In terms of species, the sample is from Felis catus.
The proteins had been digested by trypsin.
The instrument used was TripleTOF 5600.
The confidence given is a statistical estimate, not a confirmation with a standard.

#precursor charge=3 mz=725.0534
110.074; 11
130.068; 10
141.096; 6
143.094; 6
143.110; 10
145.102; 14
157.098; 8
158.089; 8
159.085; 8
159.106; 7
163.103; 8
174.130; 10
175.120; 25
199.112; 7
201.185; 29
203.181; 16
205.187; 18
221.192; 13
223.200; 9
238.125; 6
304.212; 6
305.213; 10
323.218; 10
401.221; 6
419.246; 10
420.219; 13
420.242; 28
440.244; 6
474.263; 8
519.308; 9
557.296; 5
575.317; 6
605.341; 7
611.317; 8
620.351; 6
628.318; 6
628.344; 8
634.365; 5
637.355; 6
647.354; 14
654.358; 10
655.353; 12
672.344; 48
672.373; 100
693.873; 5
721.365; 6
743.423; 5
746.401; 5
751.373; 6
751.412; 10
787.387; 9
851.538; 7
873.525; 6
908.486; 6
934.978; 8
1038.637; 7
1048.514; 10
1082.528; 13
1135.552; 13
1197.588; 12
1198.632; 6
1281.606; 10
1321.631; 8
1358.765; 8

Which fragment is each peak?
ion	m/z
y1	175.120
y4	474.263
y5	575.317
y6	672.373
y7	787.387
y9	1048.514
y10	1135.552
y11	1321.631
b1	420.242
b3	1038.637
b5^2	620.351
b6^2	693.873
b7^2	751.412
y5-18	557.296
y6-18	654.358
y6-17	655.353
tag ion	305.213

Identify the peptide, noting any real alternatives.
{"(+304.21)-DK(+304.21)WSNFDPTGLER": "99%"}

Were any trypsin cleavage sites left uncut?
1 skipped, after K2.

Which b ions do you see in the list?
b1, b3, b5, b6 and b7.